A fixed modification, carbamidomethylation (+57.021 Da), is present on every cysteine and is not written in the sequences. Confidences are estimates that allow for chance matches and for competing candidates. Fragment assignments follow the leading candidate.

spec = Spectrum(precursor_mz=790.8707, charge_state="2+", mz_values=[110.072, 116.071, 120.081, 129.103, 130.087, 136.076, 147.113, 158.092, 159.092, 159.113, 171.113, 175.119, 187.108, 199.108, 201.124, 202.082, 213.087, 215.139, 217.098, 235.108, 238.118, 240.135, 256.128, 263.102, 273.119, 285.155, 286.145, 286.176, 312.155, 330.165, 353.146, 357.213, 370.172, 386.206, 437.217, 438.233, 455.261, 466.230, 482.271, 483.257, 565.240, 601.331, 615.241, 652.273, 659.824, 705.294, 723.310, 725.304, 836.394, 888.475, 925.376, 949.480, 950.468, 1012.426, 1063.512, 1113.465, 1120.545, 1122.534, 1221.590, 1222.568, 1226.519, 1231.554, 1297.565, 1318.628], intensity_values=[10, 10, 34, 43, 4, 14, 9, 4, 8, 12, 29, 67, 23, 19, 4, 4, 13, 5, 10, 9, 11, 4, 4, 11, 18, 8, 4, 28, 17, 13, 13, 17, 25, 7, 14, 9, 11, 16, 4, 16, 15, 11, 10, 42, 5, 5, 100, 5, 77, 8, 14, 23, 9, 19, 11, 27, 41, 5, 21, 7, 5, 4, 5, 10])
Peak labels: 120.081 [imm(F)] | 158.092 [y1-NH3] | 171.113 [internal PT-CO] | 175.119 [y1] | 199.108 [internal PT] | 213.087 [internal DP] | 235.108 [a2] | 238.118 [internal PTG-H2O] | 256.128 [internal PTG] | 263.102 [b2] | 273.119 [y2-NH3] | 285.155 [internal GNL] | 370.172 [internal PTGN] | 386.206 [internal TGNL] | 483.257 [internal PTGNL] | 565.240 [y5] | 615.241 [b6-NH3] | 652.273 [y6] | 659.824 [y13++] | 705.294 [y7-H2O] | 723.310 [y7] | 836.394 [y8] | 949.480 [y9] | 1063.512 [y10] | 1120.545 [y11] | 1221.590 [y12]
Candidate: FDPTGNLIASGSMDR
ID confidence: 99%
Modified residues: none
Formula: C66H105N19O24S
Mass error: -2.0 ppm
Explained intensity: 59%
Bond coverage: 10 of 14
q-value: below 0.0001
From protein: U5 snRNP complex subunit (NCU05797, Q7S5P6)
Protein positions: 70-84
Protein's organism: Neurospora crassa
Measured neutral mass: 1579.727 Da

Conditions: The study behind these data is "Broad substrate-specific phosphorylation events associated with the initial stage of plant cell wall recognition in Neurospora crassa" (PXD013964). The analysed material came from Neurospora crassa. Recorded for this sample: strain: FGSC 2489; genotype: wild type; medium: Vogel's salts, pre-grown on 2% sucrose; treatment: D-galacturonic acid + L-rhamnose; dose: 1 mM each; time: 2 minute. Peptides were generated by digestion with trypsin. The instrument in this experiment was Q Exactive.